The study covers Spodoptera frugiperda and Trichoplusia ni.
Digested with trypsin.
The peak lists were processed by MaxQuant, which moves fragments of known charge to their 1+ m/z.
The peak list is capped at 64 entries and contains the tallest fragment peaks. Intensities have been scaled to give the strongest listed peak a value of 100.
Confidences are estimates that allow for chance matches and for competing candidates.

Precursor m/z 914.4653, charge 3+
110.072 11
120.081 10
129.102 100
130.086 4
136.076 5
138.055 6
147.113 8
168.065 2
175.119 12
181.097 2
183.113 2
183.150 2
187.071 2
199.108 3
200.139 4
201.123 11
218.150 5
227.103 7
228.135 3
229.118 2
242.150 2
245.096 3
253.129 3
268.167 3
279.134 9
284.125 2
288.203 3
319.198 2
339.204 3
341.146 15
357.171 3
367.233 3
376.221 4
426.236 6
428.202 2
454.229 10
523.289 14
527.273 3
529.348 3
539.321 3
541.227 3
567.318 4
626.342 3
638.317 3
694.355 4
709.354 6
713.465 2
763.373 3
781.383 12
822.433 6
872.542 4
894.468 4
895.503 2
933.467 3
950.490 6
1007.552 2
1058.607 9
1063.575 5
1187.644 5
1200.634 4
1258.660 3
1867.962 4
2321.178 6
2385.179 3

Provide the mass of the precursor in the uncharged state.
With 1.00728 as the proton mass, (m/z − 1.00728) × 3 = 2740.374 Da.

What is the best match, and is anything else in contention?
DLKPENILLDENM(ox)HLQIADFGTAK (high, 99%)

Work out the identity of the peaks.
147.113,y1 +K
218.150,y2 +A
319.198,y3 +T
376.221,y4 +G
523.289,y5 +F
638.317,y6 +D
709.354,y7 +A
822.433,y8 +I
950.490,y9 +Q
1063.575,y10 +L
1200.634,y11 +H
2385.179,y21
229.118,b2 +DL
129.102,y1-H2O
130.086,y1-NH3
200.139,y2-H2O
933.467,y9-NH3
1867.962,y17-CH4SO
2321.178,y21-CH4SO
339.204,b3-H2O
567.318,b10-H2O++
201.123,a2
341.146,int PEN
454.229,int PENI
110.072,imm. H
120.081,imm. F

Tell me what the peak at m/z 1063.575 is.
m/z 1063.575 is labelled y10, which refers to the last 10 residues (LQIADFGTAK), charge 1+.